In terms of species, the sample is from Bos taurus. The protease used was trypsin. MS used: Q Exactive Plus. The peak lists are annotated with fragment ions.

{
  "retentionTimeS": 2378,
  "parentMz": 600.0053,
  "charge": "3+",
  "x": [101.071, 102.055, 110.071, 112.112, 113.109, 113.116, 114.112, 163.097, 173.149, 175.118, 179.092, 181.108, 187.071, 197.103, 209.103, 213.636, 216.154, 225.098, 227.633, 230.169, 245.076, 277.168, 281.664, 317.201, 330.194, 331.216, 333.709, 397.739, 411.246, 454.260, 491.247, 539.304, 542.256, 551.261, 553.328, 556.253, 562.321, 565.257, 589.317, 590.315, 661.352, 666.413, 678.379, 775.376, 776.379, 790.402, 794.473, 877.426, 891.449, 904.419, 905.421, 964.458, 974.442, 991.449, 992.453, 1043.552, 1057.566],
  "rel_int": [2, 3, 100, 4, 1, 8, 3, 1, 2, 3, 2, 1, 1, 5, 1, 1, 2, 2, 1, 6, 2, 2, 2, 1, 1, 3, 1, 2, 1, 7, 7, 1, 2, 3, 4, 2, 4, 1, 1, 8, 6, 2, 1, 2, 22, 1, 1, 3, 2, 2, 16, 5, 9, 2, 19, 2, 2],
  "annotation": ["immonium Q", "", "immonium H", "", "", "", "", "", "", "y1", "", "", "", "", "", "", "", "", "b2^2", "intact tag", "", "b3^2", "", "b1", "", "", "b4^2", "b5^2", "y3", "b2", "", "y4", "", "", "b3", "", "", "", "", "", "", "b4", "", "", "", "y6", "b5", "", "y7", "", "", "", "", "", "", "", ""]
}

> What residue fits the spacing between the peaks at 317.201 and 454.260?
It works out to 137.059, which fits histidine (H) (residue mass 137.059).

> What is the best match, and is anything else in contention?
[+229.1629]-SHVLQLTNHQVHR
Match confidence: secure

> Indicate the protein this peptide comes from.
Complement C4 (C4, P01030), residues 1338 to 1350 (shared; other genes: 1).

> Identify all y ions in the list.
y1, y3, y4, y6 and y7.